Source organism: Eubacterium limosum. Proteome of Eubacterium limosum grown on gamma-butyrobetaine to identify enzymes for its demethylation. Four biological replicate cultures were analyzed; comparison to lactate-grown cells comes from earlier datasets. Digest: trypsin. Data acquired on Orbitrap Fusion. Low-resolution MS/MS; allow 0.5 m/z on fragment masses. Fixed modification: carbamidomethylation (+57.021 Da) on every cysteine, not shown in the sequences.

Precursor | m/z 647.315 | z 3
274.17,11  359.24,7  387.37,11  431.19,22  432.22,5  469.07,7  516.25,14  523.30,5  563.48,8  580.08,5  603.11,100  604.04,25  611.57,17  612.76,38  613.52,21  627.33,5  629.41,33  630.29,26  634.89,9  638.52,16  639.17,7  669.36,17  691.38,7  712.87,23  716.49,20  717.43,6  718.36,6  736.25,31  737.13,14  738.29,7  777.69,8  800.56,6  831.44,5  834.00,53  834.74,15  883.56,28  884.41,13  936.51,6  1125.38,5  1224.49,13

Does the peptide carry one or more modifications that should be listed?
Nope.

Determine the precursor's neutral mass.
Evaluating 3 × (m/z − 1.00728) gives 1938.923 Da.

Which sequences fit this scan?
DYGDEGVPEYVISELVR 0.99

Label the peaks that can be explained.
603.11 = y10++, 834.00 = b15++, 612.76 = b11++, 736.25 = b7, 883.56 = b16++, 712.87 = b13++, 716.49 = y6, 669.36 = b12++, 516.25 = y4, 737.13 = b7 iso1, 1224.49 = b11, 387.37 = y3, 274.17 = y2, 777.69 = b14++, 563.48 = b10++, 717.43 = y6 iso1, 1125.38 = b10, 580.08 = b5, 831.44 = y15++